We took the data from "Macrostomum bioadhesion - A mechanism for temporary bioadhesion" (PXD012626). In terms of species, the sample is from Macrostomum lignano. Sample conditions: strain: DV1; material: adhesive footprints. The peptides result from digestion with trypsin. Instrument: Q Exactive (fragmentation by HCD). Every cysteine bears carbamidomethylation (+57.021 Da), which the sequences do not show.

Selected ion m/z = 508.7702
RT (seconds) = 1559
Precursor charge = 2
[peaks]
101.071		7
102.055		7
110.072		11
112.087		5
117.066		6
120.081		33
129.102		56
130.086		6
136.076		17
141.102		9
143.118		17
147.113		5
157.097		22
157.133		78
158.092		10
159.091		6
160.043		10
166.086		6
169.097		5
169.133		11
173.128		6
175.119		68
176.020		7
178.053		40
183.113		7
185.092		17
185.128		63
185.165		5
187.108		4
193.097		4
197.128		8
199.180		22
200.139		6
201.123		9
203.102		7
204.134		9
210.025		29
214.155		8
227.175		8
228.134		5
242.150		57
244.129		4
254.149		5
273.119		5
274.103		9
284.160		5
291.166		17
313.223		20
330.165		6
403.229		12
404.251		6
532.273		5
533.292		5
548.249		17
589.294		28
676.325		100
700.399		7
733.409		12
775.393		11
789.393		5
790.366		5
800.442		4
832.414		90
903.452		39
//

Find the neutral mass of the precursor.
Result 1015.526 Da; calc: (m/z − 1.00728) × 2.

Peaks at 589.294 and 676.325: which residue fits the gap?
A residue mass of 87.032, that of serine (S), matches the observed gap of 87.031.

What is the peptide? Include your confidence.
LAGVSGEIDR [near certain, 99%]

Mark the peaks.
ion	m/z
immonium E	102.055
immonium R-NH3	112.087
internal GV-CO	129.102
internal GV	157.097
a2+	157.133
y1-NH3+	158.092
internal VS-H2O	169.097
y1+	175.119
b2+	185.128
internal VS	187.108
a3+	214.155
internal AGV	228.134
b3+	242.150
internal GVS	244.129
y2-NH3+	273.119
internal SGE	274.103
y3+	403.229
y4+	532.273
y5+	589.294
y6+	676.325
y7+	775.393
y8+	832.414
y9+	903.452

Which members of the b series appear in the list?
b2 and b3.